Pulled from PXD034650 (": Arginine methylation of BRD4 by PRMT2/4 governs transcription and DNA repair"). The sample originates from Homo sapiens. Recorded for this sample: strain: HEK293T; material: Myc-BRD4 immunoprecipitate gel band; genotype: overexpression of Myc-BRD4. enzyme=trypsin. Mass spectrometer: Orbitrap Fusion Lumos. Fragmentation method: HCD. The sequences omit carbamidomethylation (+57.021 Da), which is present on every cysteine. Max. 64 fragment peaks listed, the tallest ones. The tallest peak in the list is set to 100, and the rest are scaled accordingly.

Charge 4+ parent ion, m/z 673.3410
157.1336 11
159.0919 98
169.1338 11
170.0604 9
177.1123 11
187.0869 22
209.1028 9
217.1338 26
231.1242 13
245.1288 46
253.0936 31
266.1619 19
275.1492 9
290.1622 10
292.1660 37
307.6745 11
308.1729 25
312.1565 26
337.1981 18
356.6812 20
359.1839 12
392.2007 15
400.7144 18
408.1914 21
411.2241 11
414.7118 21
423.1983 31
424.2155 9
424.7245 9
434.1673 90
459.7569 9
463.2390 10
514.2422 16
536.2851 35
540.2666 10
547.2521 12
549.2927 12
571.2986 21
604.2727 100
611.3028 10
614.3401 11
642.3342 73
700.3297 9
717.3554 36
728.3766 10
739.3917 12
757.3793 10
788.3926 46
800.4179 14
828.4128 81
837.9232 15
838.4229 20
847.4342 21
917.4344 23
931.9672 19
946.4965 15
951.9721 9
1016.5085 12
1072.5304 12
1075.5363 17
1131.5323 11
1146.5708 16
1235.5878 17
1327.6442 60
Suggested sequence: KHAAYAWPFYKPVDVEALGLHDY (99%)
Mods: none
Precursor mass error: +0.7 ppm
Intensity explained: 79%
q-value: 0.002
Protein: Bromodomain-containing protein 4 (BRD4, O60885)
Species: Homo sapiens
Peptide ends: one end was not made by the enzyme
Order not fixed by the main ion series: K1-H2, A4-Y5, P12-V13, H21-Y23
Ion assignments: {"604.27": "y(5)", "159.09": "imm(W)", "434.17": "y(3)", "828.41": "b(7)", "642.33": "b(6)", "1327.64": "y(12)", "245.13": "internal PF", "788.39": "y(7)", "292.17": "internal YK", "717.36": "y(6)", "536.29": "internal PFYK", "253.09": "internal HD", "423.20": "internal GLHD", "312.16": "internal PVD", "217.13": "internal PF-CO", "308.17": "internal GLH", "917.43": "y(8)", "571.30": "b(5)", "408.19": "internal PFY", "414.71": "b(7)++", "838.42": "b(14)++ isotope", "266.16": "b(2)", "931.97": "y(16)++", "337.20": "b(3)", "1235.59": "b(10)", "837.92": "b(14)++", "800.42": "a(7)", "547.25": "y(4)", "359.18": "y(6)++", "1016.51": "y(9)", "1072.53": "b(9)", "614.34": "a(6)", "411.22": "internal PVDV", "1131.53": "y(10)", "540.27": "internal PVDVE", "463.24": "b(8)++", "611.30": "internal PVDVEA", "728.38": "y(13)++", "951.97": "b(16)++", "209.10": "internal HA"}